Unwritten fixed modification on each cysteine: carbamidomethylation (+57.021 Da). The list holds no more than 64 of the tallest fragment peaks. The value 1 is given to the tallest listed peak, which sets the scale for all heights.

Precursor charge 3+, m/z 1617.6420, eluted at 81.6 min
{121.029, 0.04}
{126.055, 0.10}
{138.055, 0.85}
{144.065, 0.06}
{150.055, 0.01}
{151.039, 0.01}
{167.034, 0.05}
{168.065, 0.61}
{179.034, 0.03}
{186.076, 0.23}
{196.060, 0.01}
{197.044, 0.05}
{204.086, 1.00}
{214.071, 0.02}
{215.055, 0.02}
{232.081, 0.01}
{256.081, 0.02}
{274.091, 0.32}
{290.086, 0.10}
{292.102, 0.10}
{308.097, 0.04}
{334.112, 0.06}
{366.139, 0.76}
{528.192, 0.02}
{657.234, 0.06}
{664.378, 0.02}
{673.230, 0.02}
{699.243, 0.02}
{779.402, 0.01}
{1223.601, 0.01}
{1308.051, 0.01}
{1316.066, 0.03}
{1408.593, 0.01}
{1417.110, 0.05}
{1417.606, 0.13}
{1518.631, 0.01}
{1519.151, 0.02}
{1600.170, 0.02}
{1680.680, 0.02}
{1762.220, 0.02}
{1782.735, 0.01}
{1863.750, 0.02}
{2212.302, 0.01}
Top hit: unassigned

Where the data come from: The sample derives from Equus caballus. The study compares the protein composition and the site-specific N-glycosylation of four commercial pregnant mare serum gonadotropin (equine chorionic gonadotropin) products by proteomics. Each product is one run, analysed for protein identification and glycopeptides. Experimental condition: material: pregnant mare serum gonadotropin product; product: company D. Protease for the digest: trypsin. Measured on Q Exactive.